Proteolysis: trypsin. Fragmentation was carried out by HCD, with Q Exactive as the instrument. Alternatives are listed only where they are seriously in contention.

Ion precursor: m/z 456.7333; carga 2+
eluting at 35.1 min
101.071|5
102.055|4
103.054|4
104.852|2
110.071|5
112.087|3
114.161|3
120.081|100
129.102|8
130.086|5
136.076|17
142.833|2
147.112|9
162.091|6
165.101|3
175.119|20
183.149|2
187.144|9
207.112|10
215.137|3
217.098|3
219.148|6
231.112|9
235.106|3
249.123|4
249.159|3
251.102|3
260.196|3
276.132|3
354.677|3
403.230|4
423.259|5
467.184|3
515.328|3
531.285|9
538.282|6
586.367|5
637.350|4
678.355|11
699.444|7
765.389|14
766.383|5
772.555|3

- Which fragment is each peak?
  101.071 is Imm-Q; 112.087 is Imm-R-NH3; 120.081 is Imm-F; 175.119 is y1+; 207.112 is a2+; 217.098 is b2-H2O+; 235.106 is b2+; 276.132 is internal FQ; 403.230 is y3+; 531.285 is y4+; 678.355 is y5+; 765.389 is y6+

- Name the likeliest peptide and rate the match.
  FSFQIDR
Certainty: 0.98

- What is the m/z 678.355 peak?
  m/z 678.355 is labelled y5+, which refers to the last 5 residues (FQIDR), charge 1+.

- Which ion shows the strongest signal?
  Peak m/z 120.081 -> Imm-F: the immonium ion of phenylalanine.

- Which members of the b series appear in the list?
  b2.